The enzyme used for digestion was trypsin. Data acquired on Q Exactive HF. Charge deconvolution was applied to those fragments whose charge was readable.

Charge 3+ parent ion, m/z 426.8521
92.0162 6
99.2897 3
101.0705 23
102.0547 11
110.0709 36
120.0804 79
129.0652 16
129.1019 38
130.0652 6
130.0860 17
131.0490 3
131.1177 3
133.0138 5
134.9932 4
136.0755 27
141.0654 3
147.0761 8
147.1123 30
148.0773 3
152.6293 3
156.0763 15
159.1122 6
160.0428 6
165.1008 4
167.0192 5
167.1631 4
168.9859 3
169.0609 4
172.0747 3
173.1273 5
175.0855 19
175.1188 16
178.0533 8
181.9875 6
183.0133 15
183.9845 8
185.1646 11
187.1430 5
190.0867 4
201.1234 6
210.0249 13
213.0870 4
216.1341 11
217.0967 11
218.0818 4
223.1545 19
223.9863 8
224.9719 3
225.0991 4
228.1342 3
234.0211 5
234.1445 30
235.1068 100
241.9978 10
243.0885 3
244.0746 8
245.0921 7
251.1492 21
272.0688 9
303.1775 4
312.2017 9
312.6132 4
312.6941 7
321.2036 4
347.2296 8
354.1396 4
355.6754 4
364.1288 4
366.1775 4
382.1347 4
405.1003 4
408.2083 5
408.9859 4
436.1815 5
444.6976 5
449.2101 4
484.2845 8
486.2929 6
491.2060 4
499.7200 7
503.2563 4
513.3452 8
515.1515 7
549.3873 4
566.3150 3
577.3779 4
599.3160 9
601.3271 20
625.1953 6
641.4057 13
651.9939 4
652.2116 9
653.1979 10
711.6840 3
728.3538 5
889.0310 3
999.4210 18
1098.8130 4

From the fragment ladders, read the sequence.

The precursor m/z of 426.8521 at charge 3+ translates to a neutral mass of 1277.534 Da.

y-ion ladder, read starting at the C-terminus, from H2O plus a proton (19.018):
y1 147.1123: +128.0945 = K
y2 234.1445: +87.0322 = S
y3 347.2296: +113.0851 = L/I
y4 484.2845: +137.0549 = H
y5 599.3160: +115.0315 = D
y6 728.3538: +129.0378 = E
What is left from the last y ion to MH+: 550.19 = a gap that this step does not resolve

What the steps support is [550.19 Da]EDHLSK; they leave the rest open. L = Leu or Ile.

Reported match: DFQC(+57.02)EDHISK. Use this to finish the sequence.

The gap of 550.19 is DFQC(+57.02), calculated 550.185.
Its calculated mass is 1277.535 Da, and the precursor gives 1277.534.

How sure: very strong, 99%
Fragment matches: y(1) at 147.1123; y(2) at 234.1445; y(3) at 347.2296; y(4) at 484.2845; y(5) at 599.3160; y(6) at 728.3538; y(7)(2+) at 444.6976; y(1)-H2O at 129.1019; y(1)-NH3 at 130.0860; y(2)-H2O at 216.1341; y(6)-H2O(2+) at 355.6754; y(7)-NH3(2+) at 436.1815; y(8)-NH3 at 999.4210; y(8)-H2O(2+) at 499.7200; b(2)-H2O at 245.0921; a(2) at 235.1068; int(DHI) at 366.1775; int(EDH) at 382.1347; immonium Q at 101.0705; immonium E at 102.0547; immonium H at 110.0709; immonium F at 120.0804